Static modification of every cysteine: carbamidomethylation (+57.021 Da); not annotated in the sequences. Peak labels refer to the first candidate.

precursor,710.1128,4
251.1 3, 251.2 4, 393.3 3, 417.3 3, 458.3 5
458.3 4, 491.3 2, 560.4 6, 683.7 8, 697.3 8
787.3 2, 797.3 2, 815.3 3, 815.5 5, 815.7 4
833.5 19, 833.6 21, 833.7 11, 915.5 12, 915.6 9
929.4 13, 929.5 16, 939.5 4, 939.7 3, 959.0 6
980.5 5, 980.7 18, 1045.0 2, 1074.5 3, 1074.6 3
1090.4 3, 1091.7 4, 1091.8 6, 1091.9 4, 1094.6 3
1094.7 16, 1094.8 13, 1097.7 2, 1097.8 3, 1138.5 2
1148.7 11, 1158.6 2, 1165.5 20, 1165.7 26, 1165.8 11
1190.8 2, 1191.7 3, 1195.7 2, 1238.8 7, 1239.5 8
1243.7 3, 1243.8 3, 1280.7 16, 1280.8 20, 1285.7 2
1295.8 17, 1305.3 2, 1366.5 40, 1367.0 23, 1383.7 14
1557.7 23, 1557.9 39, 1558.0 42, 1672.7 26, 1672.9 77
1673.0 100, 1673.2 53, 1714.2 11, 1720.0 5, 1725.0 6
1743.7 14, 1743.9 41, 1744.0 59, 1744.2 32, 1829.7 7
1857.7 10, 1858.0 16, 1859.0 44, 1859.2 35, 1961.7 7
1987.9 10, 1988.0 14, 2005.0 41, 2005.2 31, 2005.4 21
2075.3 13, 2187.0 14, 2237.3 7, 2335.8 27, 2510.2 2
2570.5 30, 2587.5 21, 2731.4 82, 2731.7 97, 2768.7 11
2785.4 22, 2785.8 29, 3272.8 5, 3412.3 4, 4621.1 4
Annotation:
b2 251.2
b8^2+ 417.3
y4 458.3
b5 560.4
y13-H2O^2+ or y13-NH3^2+ 697.3
b8-H2O 815.5
b8 833.6
y17^2+ 929.5
b9 980.7
b10 1094.7
b11-NH3 1148.7
b11 1165.7
b22^2+ 1190.8
y11 1238.8
b23^2+ 1239.5
b12 1280.8
y12 or b24^2+ 1295.8
y14 1558.0
y15 1673.0
y16 1744.0
y17 1858.0
y18-NH3 1988.0
y18 2005.0
y24 2587.5
Putative peptide: LHPLVTTAFNADFDGDQMAVHVPITK
P(correct): 0.90
Competing matches: none
Modified residues: none | Formula: C128H197N33O38S | Calculated monoisotopic mass: 2836.4218 Da | Mass error: +0.1 ppm | Bond coverage: 10 of 25 | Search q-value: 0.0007 | Measured neutral mass: 2836.422 Da

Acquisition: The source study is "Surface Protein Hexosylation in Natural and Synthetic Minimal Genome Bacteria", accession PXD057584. Organisms in this study: Mycoplasmoides genitalium G37 and Mycoplasma mycoides subsp. capri str. GM12. Experimental condition: strain: JCVI-Syn3A; material: membrane-enriched cell fraction; genotype: synthetic minimal genome; medium: SP4 medium with 3 mg/mL maltose; time: stationary phase; extract: trypsin/Lys-C digest, C18 cleanup. The sample was digested using trypsin. The data come from LTQ Orbitrap Velos Pro. Expect fragment mass errors of up to 0.5 m/z.